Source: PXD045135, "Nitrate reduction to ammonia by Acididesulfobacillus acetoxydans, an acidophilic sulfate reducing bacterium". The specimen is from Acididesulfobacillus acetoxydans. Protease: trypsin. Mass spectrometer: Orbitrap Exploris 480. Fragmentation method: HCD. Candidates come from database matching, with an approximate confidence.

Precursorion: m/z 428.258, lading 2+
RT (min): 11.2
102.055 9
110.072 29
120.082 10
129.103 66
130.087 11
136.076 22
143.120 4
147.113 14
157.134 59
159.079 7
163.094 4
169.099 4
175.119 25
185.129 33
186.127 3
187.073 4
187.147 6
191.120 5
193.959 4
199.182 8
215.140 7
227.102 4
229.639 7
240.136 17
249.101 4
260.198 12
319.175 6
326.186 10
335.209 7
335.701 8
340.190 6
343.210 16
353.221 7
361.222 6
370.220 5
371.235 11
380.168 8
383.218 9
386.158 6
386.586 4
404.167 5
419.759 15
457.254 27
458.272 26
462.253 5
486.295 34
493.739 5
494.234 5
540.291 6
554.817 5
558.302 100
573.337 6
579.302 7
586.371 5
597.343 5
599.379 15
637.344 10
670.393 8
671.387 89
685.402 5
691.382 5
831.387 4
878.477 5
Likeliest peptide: ALITNPAR, 0.99
Molecular formula: C37H66N12O11; Calculated mass: 854.4974 Da; Share of listed intensity explained: 43%; Cleavages seen: 5 of 7; Source protein: Amino acid permease, conserved site (DEACI_2840, A0A8S0XYG7); Species: Acididesulfobacillus acetoxydans; Precursor neutral mass: 854.501 Da; Order not shown by the fragments: A1-L2, P6-A7
Fragment assignments: {"a2": 157.13, "int(PA)": 169.10, "y1": 175.12, "b2": 185.13, "int(IT-CO)": 187.15, "int(IT)": 215.14, "y3-NH3": 326.19, "y3": 343.21, "y4": 457.25, "y5-H2O": 540.29, "y5": 558.30, "y6": 671.39}